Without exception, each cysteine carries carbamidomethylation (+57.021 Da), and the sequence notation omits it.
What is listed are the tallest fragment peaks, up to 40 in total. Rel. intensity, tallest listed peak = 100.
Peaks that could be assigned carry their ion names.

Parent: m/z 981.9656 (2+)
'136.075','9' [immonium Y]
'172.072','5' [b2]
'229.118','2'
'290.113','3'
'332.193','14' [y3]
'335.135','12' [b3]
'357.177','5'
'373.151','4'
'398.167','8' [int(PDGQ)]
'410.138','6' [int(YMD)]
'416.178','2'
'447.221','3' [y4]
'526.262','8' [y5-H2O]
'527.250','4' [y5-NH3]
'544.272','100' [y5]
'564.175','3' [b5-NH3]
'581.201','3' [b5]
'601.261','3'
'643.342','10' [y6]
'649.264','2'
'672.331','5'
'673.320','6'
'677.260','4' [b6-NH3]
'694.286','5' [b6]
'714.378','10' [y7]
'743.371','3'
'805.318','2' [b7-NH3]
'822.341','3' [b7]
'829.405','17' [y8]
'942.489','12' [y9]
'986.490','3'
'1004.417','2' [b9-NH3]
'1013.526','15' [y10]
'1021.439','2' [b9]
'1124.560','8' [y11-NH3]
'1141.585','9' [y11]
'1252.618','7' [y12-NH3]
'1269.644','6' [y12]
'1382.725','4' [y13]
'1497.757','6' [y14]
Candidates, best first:
- GNYMDLQQAIDAVPDGQK | 99%
Modified residues: none | Calculated mass: 1961.9153 Da | Mass error: +0.7 ppm | Explained intensity: 88% | Bond coverage: 14 of 17 | From protein: Transcriptional regulator, GntR family (PBR_1298, D8DTP7) | Organism: Segatella baroniae | Order taken from the database: G1-N2, G16-K18
Probably mixed in: LDQFMDLIDKAPNDAQK, 2+, precursor 981.48. Ions: b2 229.118, b3 357.177, y6 672.331, y7 743.371, y9 986.490

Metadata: The sample under study is from Segatella baroniae B14. The sample: strain: B14; material: cells; medium: M2-B. Proteolysis was carried out with trypsin. How were the spectra acquired? On Q Exactive HF, using HCD.